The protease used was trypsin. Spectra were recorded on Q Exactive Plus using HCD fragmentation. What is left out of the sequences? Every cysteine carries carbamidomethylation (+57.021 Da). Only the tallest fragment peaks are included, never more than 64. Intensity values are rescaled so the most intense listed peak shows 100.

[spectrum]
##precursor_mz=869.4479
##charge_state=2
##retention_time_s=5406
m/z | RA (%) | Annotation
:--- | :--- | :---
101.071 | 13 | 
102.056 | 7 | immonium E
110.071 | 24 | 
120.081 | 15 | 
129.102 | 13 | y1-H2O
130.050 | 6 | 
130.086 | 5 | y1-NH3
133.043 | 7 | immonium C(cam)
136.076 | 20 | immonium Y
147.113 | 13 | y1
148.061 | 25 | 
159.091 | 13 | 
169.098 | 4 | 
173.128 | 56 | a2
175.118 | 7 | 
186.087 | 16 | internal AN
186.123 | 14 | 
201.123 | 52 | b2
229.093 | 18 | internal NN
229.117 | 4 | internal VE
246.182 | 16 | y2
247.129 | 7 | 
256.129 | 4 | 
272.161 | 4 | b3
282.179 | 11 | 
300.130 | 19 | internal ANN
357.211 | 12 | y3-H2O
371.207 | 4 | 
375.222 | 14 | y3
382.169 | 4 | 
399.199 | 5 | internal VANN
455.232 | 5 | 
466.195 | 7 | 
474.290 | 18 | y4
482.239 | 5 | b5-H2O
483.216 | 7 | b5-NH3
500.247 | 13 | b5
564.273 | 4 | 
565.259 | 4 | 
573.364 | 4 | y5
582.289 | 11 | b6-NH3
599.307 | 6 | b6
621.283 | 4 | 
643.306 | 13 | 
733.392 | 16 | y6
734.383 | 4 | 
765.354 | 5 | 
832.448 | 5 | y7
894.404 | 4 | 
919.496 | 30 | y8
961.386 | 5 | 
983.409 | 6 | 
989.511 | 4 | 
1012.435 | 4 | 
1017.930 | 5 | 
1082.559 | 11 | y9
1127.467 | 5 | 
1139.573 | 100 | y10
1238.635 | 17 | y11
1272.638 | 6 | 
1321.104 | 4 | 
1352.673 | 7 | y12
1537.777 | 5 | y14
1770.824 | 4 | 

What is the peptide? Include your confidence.
  TVANNVGYSVCVVEVK | 0.99

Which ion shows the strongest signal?
Peak at m/z 1139.573, assigned y10: the last 10 residues (GYSVCVVEVK), charge 1+.

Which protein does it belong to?
V-set and immunoglobulin domain-containing protein 8 (VSIG8, P0DPA2), residues 240 to 255.